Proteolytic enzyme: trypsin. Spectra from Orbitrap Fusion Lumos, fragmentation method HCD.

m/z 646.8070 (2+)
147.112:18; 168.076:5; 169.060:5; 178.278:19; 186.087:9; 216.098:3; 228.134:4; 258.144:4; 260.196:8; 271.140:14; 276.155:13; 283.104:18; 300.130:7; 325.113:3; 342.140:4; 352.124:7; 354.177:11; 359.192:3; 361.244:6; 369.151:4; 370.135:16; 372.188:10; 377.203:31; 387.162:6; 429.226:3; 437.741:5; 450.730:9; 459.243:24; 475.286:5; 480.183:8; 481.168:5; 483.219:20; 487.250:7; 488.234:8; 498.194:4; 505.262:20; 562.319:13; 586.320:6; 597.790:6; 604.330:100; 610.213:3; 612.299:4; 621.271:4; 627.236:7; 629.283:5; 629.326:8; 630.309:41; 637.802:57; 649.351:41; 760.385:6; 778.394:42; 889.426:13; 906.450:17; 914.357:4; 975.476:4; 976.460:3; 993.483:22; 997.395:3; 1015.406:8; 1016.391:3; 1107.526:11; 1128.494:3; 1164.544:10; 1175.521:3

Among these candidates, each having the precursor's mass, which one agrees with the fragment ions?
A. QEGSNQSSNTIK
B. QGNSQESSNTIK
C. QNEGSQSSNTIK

B, QGNSQESSNTIK. The b and y ions that match come to 7 for A, 14 for B and 7 for C.

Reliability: confident
Identified fragments:
147.11 → y1
260.20 → y2
361.24 → y3
475.29 → y4
562.32 → y5
649.35 → y6
778.39 → y7
906.45 → y8
993.48 → y9
1107.53 → y10
1164.54 → y11
186.09 → b2
300.13 → b3
387.16 → b4
760.39 → y7-H2O
889.43 → y8-NH3
975.48 → y9-H2O
976.46 → y9-NH3
168.08 → b2-H2O
169.06 → b2-NH3
283.10 → b3-NH3
369.15 → b4-H2O
370.14 → b4-NH3
498.19 → b5-NH3
627.24 → b6-NH3
914.36 → b9-H2O
1015.41 → b10-H2O
1016.39 → b10-NH3
1128.49 → b11-H2O
637.80 → precursor-H2O++
216.10 → internal SQ